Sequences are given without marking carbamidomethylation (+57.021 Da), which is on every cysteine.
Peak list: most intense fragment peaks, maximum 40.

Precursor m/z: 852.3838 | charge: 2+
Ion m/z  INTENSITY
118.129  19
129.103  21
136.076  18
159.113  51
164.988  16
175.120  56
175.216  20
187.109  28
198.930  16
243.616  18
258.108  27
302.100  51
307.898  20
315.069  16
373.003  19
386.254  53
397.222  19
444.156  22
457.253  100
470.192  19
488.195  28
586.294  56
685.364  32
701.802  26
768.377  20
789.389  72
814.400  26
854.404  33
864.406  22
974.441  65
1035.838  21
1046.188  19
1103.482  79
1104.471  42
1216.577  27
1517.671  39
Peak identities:
| m/z | ion |
|---|---|
| 175.120 | y1 +R |
| 457.253 | y4 +PNA |
| 586.294 | y5 +E |
| 685.364 | y6 +V |
| 814.400 | y7 +E |
| 974.441 | y8 +C |
| 1103.482 | y9 +E |
| 1216.577 | y10 +I |
| 1517.671 | y13 +DGE |
| 187.109 | b2 +SV |
| 488.195 | b5 +DGE |
| 470.192 | b5-18 |
| 159.113 | a2 |
| 302.100 | int DGE |
Sequences that fit:
1) SVDGEIECEVEPNAR (almost certain, 99%)
Formula: C68H110N20O29S
Calculated monoisotopic mass: 1702.7468 Da
Precursor mass error: +3.6 ppm
Intensity explained: 54%
Bonds covered: 9 of 14
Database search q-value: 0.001
From protein: Cation-transporting ATPase (WBGene00116673, A0A2A6CKL6)
Protein positions: 1134-1148
Measured neutral mass: 1702.753 Da
Residues whose order the peaks leave open: S1-V2, D3-E5, P12-A14

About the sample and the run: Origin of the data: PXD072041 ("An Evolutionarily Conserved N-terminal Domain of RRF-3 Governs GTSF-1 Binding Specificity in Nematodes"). Species in the dataset: Caenorhabditis briggsae and Pristionchus pacificus. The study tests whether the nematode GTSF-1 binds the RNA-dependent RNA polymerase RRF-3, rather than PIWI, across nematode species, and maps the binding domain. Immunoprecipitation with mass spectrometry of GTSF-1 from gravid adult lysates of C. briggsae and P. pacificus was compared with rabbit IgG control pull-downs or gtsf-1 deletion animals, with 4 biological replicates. Sample details: material: whole animals (gravid adults); genotype: wild type; treatment: IgG control (rabbit IgG); time: adult; extract: immunoprecipitation. Proteins were subjected to digestion with trypsin. The instrument was Q Exactive Plus, and the fragmentation method was HCD.